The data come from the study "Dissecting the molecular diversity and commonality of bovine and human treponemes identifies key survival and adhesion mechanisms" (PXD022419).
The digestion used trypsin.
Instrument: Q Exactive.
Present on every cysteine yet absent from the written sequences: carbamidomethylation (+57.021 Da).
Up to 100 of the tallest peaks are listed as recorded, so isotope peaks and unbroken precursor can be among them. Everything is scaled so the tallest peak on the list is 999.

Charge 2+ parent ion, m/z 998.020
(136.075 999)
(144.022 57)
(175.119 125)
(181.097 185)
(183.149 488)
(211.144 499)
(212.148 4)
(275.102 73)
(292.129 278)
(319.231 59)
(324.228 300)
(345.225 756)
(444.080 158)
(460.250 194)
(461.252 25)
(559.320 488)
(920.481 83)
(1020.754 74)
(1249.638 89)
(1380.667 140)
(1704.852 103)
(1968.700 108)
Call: YQPLLMTLDFVDVN[+0.9840]GIR (0.99)
Modified residues: deamidation on N14
Intensity explained: 86%
Cleavages seen: 8 of 16
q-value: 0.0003
Observed mass: 1994.025 Da
Order taken from the database: Y1-Q2, P3-L5, T7-D9, F10-D12, G15-I16
What each peak is:
ion	m/z
y1 +R	175.119
y3 +GI	345.225
y4 +N[+0.9840]	460.250
y5 +V	559.320
y8 +FVD	920.481
y11 +TLD	1249.638
y12 +M	1380.667
b2 +YQ	292.129
b2-NH3	275.102
int. PL-CO	183.149
int. PL	211.144
int. PLL	324.228
immonium Y	136.075
int. PL M+1	212.148
y4 M+1	461.252